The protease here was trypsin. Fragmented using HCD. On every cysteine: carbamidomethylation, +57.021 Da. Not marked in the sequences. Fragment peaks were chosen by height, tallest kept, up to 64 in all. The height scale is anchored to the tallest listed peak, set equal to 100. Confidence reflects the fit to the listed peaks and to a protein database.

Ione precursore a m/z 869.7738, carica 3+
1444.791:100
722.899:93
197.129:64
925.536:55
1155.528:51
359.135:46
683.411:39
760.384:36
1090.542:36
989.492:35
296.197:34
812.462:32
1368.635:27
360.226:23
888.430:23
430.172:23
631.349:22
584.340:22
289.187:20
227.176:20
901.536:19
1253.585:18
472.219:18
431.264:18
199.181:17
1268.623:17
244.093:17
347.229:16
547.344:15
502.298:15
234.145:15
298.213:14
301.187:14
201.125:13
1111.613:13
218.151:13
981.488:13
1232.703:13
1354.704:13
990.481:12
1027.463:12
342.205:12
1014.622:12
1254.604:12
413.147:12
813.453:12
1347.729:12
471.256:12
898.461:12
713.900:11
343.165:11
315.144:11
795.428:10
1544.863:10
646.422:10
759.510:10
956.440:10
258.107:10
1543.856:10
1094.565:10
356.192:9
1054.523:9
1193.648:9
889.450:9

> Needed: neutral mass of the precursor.
A neutral mass of 2606.300 Da follows from (m/z − 1.00728) × 3.

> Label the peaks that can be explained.
- y2, 218.151
- y3, 289.187
- y4, 360.226
- y5, 431.264
- y6, 502.298
- y7, 631.349
- y8, 760.384
- y9, 888.430
- y10, 989.492
- y11, 1090.542
- y12, 1253.585
- y13, 1368.635
- b4, 471.256
- b5, 584.340
- b6, 683.411
- b6^2+, 342.205
- b7, 812.462
- b8, 925.536
- b9, 1111.613
- b11, 1354.704
- y2-NH3, 201.125
- b7-NH3, 795.428
- int NDL, 343.165
- int WQD, 430.172

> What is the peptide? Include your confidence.
1. KNDLLVEIWQDYTTQEEAAAAAK, probability 0.99

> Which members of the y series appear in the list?
y2, y3, y4, y5, y6, y7, y8, y9, y10, y11, y12 and y13.